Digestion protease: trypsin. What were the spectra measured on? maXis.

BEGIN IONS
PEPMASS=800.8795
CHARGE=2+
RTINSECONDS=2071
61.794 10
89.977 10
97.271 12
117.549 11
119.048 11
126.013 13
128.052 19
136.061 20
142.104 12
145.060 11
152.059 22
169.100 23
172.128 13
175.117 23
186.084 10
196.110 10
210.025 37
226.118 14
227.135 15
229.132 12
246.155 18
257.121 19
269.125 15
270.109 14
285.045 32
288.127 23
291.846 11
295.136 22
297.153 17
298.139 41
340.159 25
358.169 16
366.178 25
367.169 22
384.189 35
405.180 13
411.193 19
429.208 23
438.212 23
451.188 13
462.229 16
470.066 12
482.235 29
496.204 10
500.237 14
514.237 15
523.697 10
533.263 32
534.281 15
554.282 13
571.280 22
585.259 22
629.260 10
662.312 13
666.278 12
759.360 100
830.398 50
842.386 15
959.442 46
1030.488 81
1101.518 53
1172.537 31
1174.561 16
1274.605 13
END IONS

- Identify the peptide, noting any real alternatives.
  AAAGGTAAAEAPEASEAR
Confidence in the match: 99%

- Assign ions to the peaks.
  175.117 y1; 186.084 AGG internal; 196.110 b3-18; 229.132 y2-17; 246.155 y2; 257.121 AAGG internal; 298.139 EAP internal; 358.169 y3-17; 411.193 b6-18; 429.208 b6; 462.229 y4; 482.235 b7-18; 500.237 b7; 533.263 y5; 571.280 b8; 662.312 y6; 759.360 y7; 830.398 y8; 842.386 b11; 959.442 y9; 1030.488 y10; 1101.518 y11; 1172.537 y12